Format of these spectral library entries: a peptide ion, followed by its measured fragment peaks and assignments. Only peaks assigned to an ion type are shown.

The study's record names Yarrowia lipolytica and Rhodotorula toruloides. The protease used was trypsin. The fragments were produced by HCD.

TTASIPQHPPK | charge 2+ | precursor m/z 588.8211
129.102 94 y(1)-H2O
185.091 190 b(2)-H2O
203.103 116 b(2)
256.129 195 b(3)-H2O
341.220 425 y(3)
343.161 227 b(4)-H2O
361.173 138 b(4)
363.180 133 int. PQH
487.777 117 y(9) 2+
703.392 999 y(6)
903.516 234 y(8)
974.550 269 y(9)
ID confidence: high

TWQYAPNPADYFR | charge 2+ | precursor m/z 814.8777
159.090 34 immonium W
175.117 23 y(1)
212.101 24 int. PN
260.138 157 a(2)
264.132 37 int. QY-CO
288.133 175 b(2)
292.128 56 int. QY
315.143 57 int. WQ
363.165 49 int. QYA
416.191 135 b(3)
485.250 75 y(3)
490.232 50 y(8) 2+
525.752 22 y(9) 2+
551.260 16 a(4)
579.256 53 b(4)
600.275 17 y(4)
622.297 19 a(5)
632.282 45 b(5)-H2O
650.289 47 b(5)
662.307 66 y(11)-H2O 2+
671.315 27 y(5)
768.365 98 y(6)
882.414 32 y(7)
979.462 999 y(8)
1050.500 355 y(9)
1213.562 394 y(10)
1324.593 58 y(11)-NH3
1341.622 177 y(11)
ID confidence: high

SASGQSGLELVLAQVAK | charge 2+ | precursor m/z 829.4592
131.081 116 a(2)
159.076 135 b(2)
218.149 117 y(2)
246.107 95 b(3)
273.118 322 int. SGQ
317.218 90 y(3)
413.183 91 b(5)-H2O
445.277 186 y(4)
516.312 303 y(5)
629.398 443 y(6)
728.466 381 y(7)
750.424 101 y(15) 2+
799.362 98 b(9)-H2O
820.453 203 precursor-H2O 2+
841.547 479 y(8)
930.457 100 b(10)
970.595 650 y(9)
1083.670 233 y(10)
1140.699 597 y(11)
1227.726 999 y(12)
1412.814 164 y(14)
ID confidence: high

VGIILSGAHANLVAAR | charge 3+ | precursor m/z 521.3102
110.071 62 immonium H
129.102 60 a(2)
175.119 81 y(1)
199.180 105 int. II-CO
227.176 68 int. II
270.181 189 b(3)
284.196 58 int. GII
317.192 65 y(3)
355.271 79 a(4)
383.265 103 b(4)
426.246 133 y(8) 2+
490.275 152 y(10) 2+
533.791 568 y(11) 2+
590.334 999 y(12) 2+
643.392 58 y(6)
646.875 789 y(13) 2+
703.417 144 y(14) 2+
714.426 145 y(7)
731.926 408 y(15) 2+
851.479 73 y(8)
1066.573 121 y(11)
ID confidence: high